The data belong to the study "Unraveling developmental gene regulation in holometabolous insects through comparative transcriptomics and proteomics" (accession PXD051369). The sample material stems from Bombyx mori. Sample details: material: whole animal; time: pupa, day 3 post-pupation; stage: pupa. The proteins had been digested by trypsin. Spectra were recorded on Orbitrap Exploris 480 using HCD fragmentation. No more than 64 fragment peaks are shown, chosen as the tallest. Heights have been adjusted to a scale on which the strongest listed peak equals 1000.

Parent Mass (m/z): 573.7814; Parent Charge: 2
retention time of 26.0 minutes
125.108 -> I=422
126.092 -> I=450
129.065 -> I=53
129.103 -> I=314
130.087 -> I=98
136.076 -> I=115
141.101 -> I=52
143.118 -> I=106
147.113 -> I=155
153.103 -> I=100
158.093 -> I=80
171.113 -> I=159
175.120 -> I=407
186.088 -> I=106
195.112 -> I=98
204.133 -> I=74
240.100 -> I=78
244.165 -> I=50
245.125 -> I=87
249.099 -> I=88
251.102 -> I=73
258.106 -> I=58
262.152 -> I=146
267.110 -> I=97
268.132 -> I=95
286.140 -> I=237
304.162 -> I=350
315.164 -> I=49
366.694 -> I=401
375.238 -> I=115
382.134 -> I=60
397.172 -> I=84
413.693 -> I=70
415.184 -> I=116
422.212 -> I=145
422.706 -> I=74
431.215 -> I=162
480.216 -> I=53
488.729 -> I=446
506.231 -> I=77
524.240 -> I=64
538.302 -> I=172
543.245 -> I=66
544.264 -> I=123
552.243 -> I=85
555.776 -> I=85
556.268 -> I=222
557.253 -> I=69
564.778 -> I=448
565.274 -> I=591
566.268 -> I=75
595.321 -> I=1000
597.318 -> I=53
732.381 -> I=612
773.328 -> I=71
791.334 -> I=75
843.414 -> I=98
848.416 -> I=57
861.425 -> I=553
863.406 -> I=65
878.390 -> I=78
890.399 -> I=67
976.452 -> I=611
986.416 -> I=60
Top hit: GLEDHGYLSR [0.75]; something else [0.25]
Precursor neutral mass: 1145.548 Da
Peak labels:
m/z 175.120: y1
m/z 262.152: y2
m/z 375.238: y3
m/z 538.302: y4
m/z 595.321: y5
m/z 732.381: y6
m/z 366.694: y6^2
m/z 976.452: y8
m/z 488.729: y8^2
m/z 171.113: b2
m/z 415.184: b4
m/z 552.243: b5
m/z 158.093: y1-NH3
m/z 245.125: y2-NH3
m/z 480.216: y8-NH3^2
m/z 153.103: b2-H2O
m/z 397.172: b4-H2O
m/z 143.118: a2
m/z 564.778: prec-H2O^2
m/z 565.274: prec-NH3^2
m/z 382.134: int(EDH)
m/z 136.076: imm. Y